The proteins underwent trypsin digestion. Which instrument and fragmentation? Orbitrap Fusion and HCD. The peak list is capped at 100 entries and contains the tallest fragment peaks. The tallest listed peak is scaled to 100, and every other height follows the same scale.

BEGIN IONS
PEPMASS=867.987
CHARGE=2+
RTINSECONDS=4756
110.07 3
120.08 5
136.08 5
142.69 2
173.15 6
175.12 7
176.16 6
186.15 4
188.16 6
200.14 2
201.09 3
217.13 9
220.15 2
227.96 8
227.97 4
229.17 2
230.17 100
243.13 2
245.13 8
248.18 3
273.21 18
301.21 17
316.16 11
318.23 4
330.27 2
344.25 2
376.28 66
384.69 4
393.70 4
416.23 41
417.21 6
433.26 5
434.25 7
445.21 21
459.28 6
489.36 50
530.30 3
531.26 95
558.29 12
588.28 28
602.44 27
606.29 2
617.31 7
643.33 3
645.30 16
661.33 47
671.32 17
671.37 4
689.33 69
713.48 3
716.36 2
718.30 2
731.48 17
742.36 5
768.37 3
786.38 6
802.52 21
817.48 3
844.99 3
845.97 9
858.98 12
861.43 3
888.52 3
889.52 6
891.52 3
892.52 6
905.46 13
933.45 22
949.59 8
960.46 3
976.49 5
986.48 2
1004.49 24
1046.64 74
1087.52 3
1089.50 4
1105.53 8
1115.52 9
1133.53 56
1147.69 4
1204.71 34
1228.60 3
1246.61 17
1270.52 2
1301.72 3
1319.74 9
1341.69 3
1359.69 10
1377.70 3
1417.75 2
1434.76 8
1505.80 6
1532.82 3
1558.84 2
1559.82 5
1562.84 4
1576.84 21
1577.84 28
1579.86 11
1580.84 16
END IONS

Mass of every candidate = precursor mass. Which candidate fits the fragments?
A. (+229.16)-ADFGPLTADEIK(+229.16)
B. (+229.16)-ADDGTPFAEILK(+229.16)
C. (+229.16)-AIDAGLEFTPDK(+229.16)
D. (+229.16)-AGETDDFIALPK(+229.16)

(+229.16)-ADDGTPFAEILK(+229.16) (B). How many b and y ions match? 8 for A, 22 for B, 5 for C and 4 for D.

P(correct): 99%
Peak identities:
376.28 y1
489.36 y2
602.44 y3
731.48 y4
802.52 y5
949.59 y6
1046.64 y7
1147.69 y8
1204.71 y9
1319.74 y10
1434.76 y11
301.21 b1
416.23 b2
531.26 b3
588.28 b4
689.33 b5
786.38 b6
933.45 b7
1004.49 b8
1133.53 b9
1246.61 b10
1359.69 b11
713.48 y4-H2O
1301.72 y10-H2O
1417.75 y11-NH3
671.32 b5-H2O
768.37 b6-H2O
986.48 b8-H2O
1115.52 b9-H2O
1228.60 b10-H2O
1341.69 b11-H2O
273.21 a1
661.33 a5
905.46 a7
976.49 a8
1105.53 a9
858.98 p-H2O 2+
201.09 internal-AE
217.13 internal-PF-CO
243.13 internal-EI
245.13 internal-PF
316.16 internal-PFA
417.21 internal-TPFA
445.21 internal-PFAE
558.29 internal-PFAEI
120.08 immonium F
230.17 whole tag